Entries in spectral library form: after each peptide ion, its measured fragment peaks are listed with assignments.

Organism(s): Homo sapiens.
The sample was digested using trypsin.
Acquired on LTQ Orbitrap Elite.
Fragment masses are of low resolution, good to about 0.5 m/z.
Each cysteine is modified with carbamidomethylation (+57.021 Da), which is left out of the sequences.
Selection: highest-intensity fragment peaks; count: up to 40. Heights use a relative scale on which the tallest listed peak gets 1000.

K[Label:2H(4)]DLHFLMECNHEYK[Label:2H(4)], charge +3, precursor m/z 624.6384
314.13;251 y2
366.00;56
379.76;111 b6^2
427.59;88 y6^2
459.46;237
483.49;57
498.27;116 b4
501.46;61
509.75;82 b8^2
510.39;76
542.49;132 y12^3
557.97;96 y8^2
580.81;163 y13^3 or b9-18^2
598.49;113
607.78;58
613.24;400
615.14;327
645.32;68 b5
688.06;183 y10^2
715.28;71 b11^2
716.25;61
756.29;141 y11^2
757.03;236
758.40;71 b6
771.55;320
779.31;64
780.18;774 b12^2
812.64;79
813.30;382 y12^2
853.06;129
854.33;147 y6
861.27;158 b13^2 or y13-18^2
862.28;244
869.63;75
870.66;1000 y13^2
917.50;65
918.47;62
983.45;134 y7
1114.53;78 y8
1115.47;68 y8 13C
Probability: 99%

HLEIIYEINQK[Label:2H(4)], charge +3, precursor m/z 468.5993
249.29;42
251.09;95 b2
261.34;110
268.16;100
299.07;143
303.65;66 b5^2
325.22;61
325.99;65
327.03;82
339.93;97
353.88;249
355.02;80
381.27;128
399.84;274 y6^2
418.74;299
450.27;542
451.15;630
453.00;233
456.47;1000 y7^2
459.33;513
461.99;484
506.26;137 y4 or b8^2
539.94;391
549.37;126
557.79;80
558.68;80
567.27;73
568.17;180
580.78;96
606.41;262 b5
635.59;201 y5
649.52;55
678.48;85
679.52;73
706.35;160
707.56;64
722.51;50
724.37;71
798.54;91 y6
835.57;47
Probability: 95%